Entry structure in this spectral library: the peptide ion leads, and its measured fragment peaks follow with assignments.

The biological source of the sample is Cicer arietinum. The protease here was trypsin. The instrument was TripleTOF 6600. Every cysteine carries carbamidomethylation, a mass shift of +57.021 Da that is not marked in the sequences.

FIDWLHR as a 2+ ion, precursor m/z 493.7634
110.070   0.22 (Imm-H)
119.085   0.15
120.082   0.87 (Imm-F)
133.102   0.22
175.116   0.45 (y1)
175.154   0.15
178.054   0.15
193.122   0.15
193.160   0.15
233.166   0.75 (a2)
261.162   0.15 (b2)
286.147   0.15
294.167   0.15 (y2-H2O)
312.181   0.30 (y2)
423.162   0.22
463.236   0.15
484.241   0.15
488.259   0.15
556.303   0.15
568.361   0.15
611.340   0.37 (y4)
638.330   0.07
709.354   0.15 (y5-NH3)
726.370   1.00 (y5)
727.386   0.22
729.416   0.07
729.484   0.07
751.360   0.22
800.486   0.15
815.495   0.06
839.454   0.22 (y6)
860.470   0.06
871.277   0.06
874.396   0.15
926.510   0.06
933.440   0.06
943.443   0.06
985.502   0.15
986.517   0.90 (parent)
1238.844   0.07
Posterior probability: 95%

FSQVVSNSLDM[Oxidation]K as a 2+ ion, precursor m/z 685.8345
120.080   0.56 (Imm-F)
129.065   0.10
141.100   0.10
147.110   0.10 (y1)
200.138   0.10
216.101   0.30
230.148   0.10
235.110   0.15 (b2)
256.129   0.10
288.209   0.15
289.113   0.10 (internal SNS)
294.141   0.15
315.164   0.33 (internal SQV)
345.155   0.80 (b3-H2O)
361.167   0.10
363.165   0.31 (b3)
381.170   0.10
409.176   0.15 (y3)
458.253   0.10
462.238   0.25 (b4)
492.237   0.13
500.287   0.15
501.258   0.10
516.263   0.10
517.243   0.10
527.783   0.10
559.775   0.15 (y10-H2O 2+)
580.274   0.10
597.314   0.10
609.295   0.20 (y5)
616.288   0.15
659.331   0.20
678.344   0.10
723.336   0.25 (y6)
746.369   0.25 (y7-CH4SO)
776.437   0.10
810.369   1.00 (y7)
814.454   0.10
824.430   0.10
845.447   0.20
846.433   0.10
867.460   0.10
909.435   0.55 (y8)
928.468   0.10
944.491   0.35 (b9-H2O)
994.427   0.10
1008.502   0.25 (y9)
1012.494   0.15
1027.535   0.05
1027.585   0.10
1052.408   0.10
1056.519   0.10
1084.562   0.10
1115.593   0.10
1119.516   0.10 (y10-NH3)
1159.597   0.10 (y11-CH4SO)
1205.566   0.04 (y11-H2O)
1206.536   0.04 (b11-H2O)
1207.595   0.04
1223.581   0.10 (y11)
1228.718   0.04
1411.604   0.04
Posterior probability: 99%

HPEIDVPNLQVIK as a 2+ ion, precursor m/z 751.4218
110.073   0.85 (Imm-H)
129.102   0.25 (y1-H2O)
130.084   0.25
138.069   0.10
147.114   0.45 (y1)
199.110   0.30 (internal PE-CO)
212.103   0.35 (internal PN)
227.105   0.45 (internal PE)
235.120   0.75 (b2)
260.198   0.35 (y2)
283.144   0.10
325.189   0.15 (internal PNL)
340.194   0.20
346.152   0.41 (b3-H2O)
364.166   0.10 (b3)
431.246   0.10
453.249   0.35 (internal PNLQ)
455.216   0.55 (internal PEID)
459.273   0.10
526.282   0.15
552.311   0.60
554.286   0.10 (internal PEIDV)
572.268   0.10
574.263   0.25 (b5-H2O)
613.324   0.10 (b11-NH3 2+)
620.352   0.10
663.347   0.15 (a6)
673.333   0.28 (b6-H2O)
682.891   0.10 (y12 2+)
691.341   1.00 (b6)
743.414   0.10
794.485   0.10 (y7-NH3)
795.466   0.10
811.504   0.80 (y7)
884.400   0.15
885.429   0.10 (b8-NH3)
902.451   0.45 (b8)
910.567   0.40 (y8)
997.515   0.20 (b9-H2O)
1016.512   0.10
1025.580   0.16 (y9)
1105.575   0.20
1126.575   0.15 (b10-NH3)
1138.696   0.12 (y10)
1143.571   0.25 (b10)
1191.628   0.10
1196.648   0.25
1224.635   0.25 (b11-H2O)
1242.599   0.05
1242.665   0.15 (b11)
1250.707   0.10 (y11-NH3)
1267.715   0.30 (y11)
1351.732   0.10
1364.792   0.10 (y12)
1365.778   0.02
1365.840   0.05
1373.609   0.04
1483.824   0.85
1501.843   0.25 (parent)
1569.646   0.04
Posterior probability: 99%

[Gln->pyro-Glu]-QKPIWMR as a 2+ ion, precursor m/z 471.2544
120.078   0.08
129.103   0.36
173.094   0.04
173.127   0.04
175.086   0.04
175.112   0.04
183.152   0.36
211.148   0.12
222.116   0.08
240.133   0.32 (b2)
254.148   0.08
306.162   0.12 (y2)
327.149   0.08
337.183   0.12 (b3)
351.690   0.24 (y5 2+)
397.223   0.08 (internal PIW)
411.129   0.04
411.166   0.04
422.279   0.08 (a4)
450.276   0.12 (b4)
462.189   0.08
492.234   0.52 (y3)
493.258   0.08
605.323   0.36 (y4)
615.354   0.08
642.390   0.08
691.392   0.03
702.376   1.00 (y5)
715.380   0.03
716.338   0.03
729.425   0.08
785.301   0.03
798.441   0.24
807.372   0.03
826.424   0.03
1013.580   0.04
Posterior probability: 98%